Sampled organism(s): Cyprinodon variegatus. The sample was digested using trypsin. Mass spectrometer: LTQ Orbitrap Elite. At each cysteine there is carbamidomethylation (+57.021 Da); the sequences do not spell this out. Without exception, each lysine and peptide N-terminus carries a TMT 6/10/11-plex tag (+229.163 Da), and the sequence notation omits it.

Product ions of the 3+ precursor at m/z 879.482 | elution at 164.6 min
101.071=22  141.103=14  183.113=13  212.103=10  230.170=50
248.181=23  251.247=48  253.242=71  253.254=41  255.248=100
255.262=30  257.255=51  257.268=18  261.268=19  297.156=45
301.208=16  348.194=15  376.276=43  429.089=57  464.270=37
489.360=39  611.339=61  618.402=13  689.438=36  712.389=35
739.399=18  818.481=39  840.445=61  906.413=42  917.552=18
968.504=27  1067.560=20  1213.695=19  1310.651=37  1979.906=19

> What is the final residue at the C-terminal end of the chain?
Lysine, K.

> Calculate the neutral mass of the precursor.
Result 2635.424 Da; calc: (m/z − 1.00728) × 3.

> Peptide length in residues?
The peptide is 20 residues long.

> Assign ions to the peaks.
101.071 is imm Q, 230.170 is whole tag, 297.156 is int PAQ, 301.208 is b1, 376.276 is y1, 464.270 is b2, 489.360 is y2, 611.339 is b3, 618.402 is y3, 689.438 is y4, 712.389 is b4, 818.481 is y5, 840.445 is b5, 917.552 is y6, 968.504 is b6, 1213.695 is y9, 1310.651 is b10

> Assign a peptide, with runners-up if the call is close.
- AYFTQQVGADLPAQVEAELK (99%)